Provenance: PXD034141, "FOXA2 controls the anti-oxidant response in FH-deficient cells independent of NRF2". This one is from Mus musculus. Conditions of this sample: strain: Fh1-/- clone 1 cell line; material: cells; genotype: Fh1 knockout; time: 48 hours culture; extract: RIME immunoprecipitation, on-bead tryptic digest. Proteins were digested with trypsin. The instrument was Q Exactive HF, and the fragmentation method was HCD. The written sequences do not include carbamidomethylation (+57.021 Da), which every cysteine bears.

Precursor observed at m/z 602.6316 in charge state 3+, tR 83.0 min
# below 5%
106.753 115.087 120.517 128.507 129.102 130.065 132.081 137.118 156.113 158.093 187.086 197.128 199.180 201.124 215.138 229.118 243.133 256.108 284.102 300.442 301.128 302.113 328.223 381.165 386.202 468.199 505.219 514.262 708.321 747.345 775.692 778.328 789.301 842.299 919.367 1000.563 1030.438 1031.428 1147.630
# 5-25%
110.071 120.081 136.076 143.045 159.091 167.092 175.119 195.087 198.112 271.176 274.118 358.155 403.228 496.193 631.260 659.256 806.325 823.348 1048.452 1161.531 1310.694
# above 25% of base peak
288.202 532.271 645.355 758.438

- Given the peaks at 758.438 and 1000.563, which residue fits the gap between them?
  With a residue mass of 242.127, lysine (K) with glutarylation matches the gap of 242.125.

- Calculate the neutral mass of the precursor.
  Taking the proton mass 1.00728 off the m/z and then multiplying by 3 gives 1804.873 Da.

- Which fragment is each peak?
  175.119 [y_1 +R], 288.202 [y_2 +L], 403.228 [y_3 +D], 532.271 [y_4 +E], 645.355 [y_5 +I], 758.438 [y_6 +I], 1000.563 [y_7 +K(+114.03)], 1147.630 [y_8 +F], 1310.694 [y_9 +Y], 302.113 [b_2 +DW], 496.193 [b_4 +GH], 659.256 [b_5 +Y], 806.325 [b_6 +F], 1048.452 [b_7 +K(+114.03)], 1161.531 [b_8 +I], 158.093 [y_1-NH3], 271.176 [y_2-NH3], 386.202 [y_3-NH3], 514.262 [y_4-H2O], 284.102 [b_2-H2O], 1030.438 [b_7-H2O], 1031.428 [b_7-NH3], 274.118 [a_2], 468.199 [a_4], 631.260 [a_5], 778.328 [a_6], 167.092 [GH-CO internal], 195.087 [GH internal], 201.124 [DL-CO internal], 215.138 [IE-CO internal], 229.118 [DL internal], 243.133 [IE internal], 301.128 [HY internal], 381.165 [WGH internal], 505.219 [GHYF internal], 110.071 [imm H], 120.081 [imm F], 136.076 [imm Y], 159.091 [imm W]

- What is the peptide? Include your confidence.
  DWGHYFK(+114.03)IIEDLR
Match confidence: strong